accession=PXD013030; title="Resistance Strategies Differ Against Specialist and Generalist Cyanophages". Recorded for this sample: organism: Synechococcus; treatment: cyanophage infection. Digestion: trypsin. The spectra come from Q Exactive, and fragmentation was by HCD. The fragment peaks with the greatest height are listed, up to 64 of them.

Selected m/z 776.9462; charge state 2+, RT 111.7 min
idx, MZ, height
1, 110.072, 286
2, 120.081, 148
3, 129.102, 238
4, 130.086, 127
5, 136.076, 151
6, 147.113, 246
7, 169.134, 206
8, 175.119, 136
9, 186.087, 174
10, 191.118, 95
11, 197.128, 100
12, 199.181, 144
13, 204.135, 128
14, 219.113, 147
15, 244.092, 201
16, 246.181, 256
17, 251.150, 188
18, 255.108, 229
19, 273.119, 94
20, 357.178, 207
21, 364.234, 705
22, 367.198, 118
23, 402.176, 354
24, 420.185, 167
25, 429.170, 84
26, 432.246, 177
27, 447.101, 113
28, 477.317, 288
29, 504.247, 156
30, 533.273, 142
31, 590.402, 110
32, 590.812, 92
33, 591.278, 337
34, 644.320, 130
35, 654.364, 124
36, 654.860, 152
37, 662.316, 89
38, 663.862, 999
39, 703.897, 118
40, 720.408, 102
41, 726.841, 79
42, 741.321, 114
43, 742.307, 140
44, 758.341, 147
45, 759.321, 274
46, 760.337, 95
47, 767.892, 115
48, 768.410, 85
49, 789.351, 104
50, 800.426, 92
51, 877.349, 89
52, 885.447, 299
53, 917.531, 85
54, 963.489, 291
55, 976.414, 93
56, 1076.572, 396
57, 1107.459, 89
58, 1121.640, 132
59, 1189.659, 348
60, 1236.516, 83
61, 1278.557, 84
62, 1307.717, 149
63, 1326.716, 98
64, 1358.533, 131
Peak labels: {"H immonium": 110.072, "y1-H2O": 129.102, "y1-NH3": 130.086, "Y immonium": 136.076, "y1": 147.113, "a2": 199.181, "y2": 246.181, "internal IH": 251.150, "b3": 364.234, "y4": 432.246, "b4": 477.317, "b5": 590.402, "y6": 644.320, "b11++": 654.364, "y11-H2O++": 654.860, "y11++": 663.862, "b12++": 703.897, "y12++": 720.408, "y7": 800.426, "y8": 963.489, "y9": 1076.572, "b9": 1121.640, "y10": 1189.659, "b11": 1307.717, "y11": 1326.716}
Top candidate: LIHLIYRPDGEVK (0.99)
Chemical formula: C72H117N19O19 | Calculated mass: 1551.8773 Da | Mass error: +0.3 ppm | Cleavages seen: 10 of 12 | Order not fixed by the main ion series: P8-D9, G10-E11